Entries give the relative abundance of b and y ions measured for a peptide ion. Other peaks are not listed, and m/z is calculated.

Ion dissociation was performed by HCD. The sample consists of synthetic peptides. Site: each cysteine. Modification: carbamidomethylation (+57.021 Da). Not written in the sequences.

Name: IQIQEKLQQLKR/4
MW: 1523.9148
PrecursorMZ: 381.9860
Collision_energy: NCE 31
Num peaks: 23
175.119 100 y1
208.653 5 y3 2+
242.150 62 b2
303.214 49 y2
336.711 14 y5 2+
348.217 5 y8 3+
355.234 3 b3
390.903 11 y9 3+
393.253 41 y6 2+
416.298 62 y3
428.598 32 y10 3+
457.301 81 y7 2+
471.284 5 y11 3+
521.822 97 y8 2+
544.357 84 y4
555.319 5 b9 2+
585.851 78 y9 2+
642.393 11 y10 2+
672.415 59 y5
740.430 5 b6
785.499 43 y6
913.594 11 y7
1042.637 5 y8

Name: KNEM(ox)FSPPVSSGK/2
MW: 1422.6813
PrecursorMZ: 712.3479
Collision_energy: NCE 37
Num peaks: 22
147.113 13 y1
204.134 25 y2
243.145 8 b2
291.166 26 y3
372.188 5 b3
377.165 4 b6 2+
378.198 41 y4
425.692 5 b7 2+
474.218 2 b8 2+
477.267 4 y5
519.223 3 b4
574.320 19 y6
666.292 3 b5
671.372 100 y7
753.324 14 b6
758.404 24 y8
850.376 2 b7
905.473 12 y9
1046.498 4 b9
1052.508 4 y10
1181.551 2 y11
1295.594 2 y12

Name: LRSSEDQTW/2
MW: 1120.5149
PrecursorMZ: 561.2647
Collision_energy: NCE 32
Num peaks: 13
205.097 64 y1
270.192 6 b2
287.153 1 b5 2+
306.145 37 y2
344.667 8 b6 2+
357.224 2 b3
408.696 4 b7 2+
444.257 5 b4
459.220 5 b8 2+
573.299 24 b5
688.326 100 b6
816.385 76 b7
917.432 48 b8

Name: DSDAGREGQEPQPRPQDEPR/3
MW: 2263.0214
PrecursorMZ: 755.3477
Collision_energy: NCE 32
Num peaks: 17
175.119 7 y1
272.172 100 y2
318.093 5 b3
401.214 23 y3
497.757 5 y8 2+
610.313 47 y10 2+
674.834 3 y11 2+
731.295 3 b7
741.353 6 y6
762.345 3 b14 2+
767.374 6 y13 2+
831.895 3 y14 2+
874.901 6 b16 2+
932.414 62 b17 2+
996.936 82 b18 2+
1045.418 30 b10
1270.529 3 b12

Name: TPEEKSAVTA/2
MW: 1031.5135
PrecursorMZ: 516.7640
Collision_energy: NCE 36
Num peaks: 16
191.103 100 y2
199.108 31 b2
290.171 3 y3
328.150 11 b3
372.182 6 b7 2+
421.716 8 b8 2+
457.193 8 b4
466.240 24 y9 2+
472.240 3 b9 2+
576.335 5 y6
585.288 11 b5
672.320 8 b6
705.378 6 y7
743.357 23 b7
834.420 13 y8
842.425 18 b8

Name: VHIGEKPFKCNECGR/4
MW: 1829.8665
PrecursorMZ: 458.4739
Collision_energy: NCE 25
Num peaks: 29
232.140 6 y2
237.135 41 b2
332.692 1 b6 2+
350.219 12 b3
381.219 1 b7 2+
389.839 40 y9 3+
392.171 19 y3
398.147 2 y6 2+
407.240 3 b4
432.538 3 y10 3+
454.753 2 b8 2+
462.195 7 y7 2+
480.575 3 b12 3+
494.559 26 y12 3+
521.214 6 y4
532.254 100 y13 3+
535.729 12 y8 2+
536.283 13 b5
577.940 36 y14 3+
584.255 69 y9 2+
598.816 3 b10 2+
635.257 4 y5
648.303 4 y10 2+
664.378 5 b6
712.824 1 y11 2+
741.335 14 y12 2+
795.287 5 y6
797.877 2 y13 2+
923.382 2 y7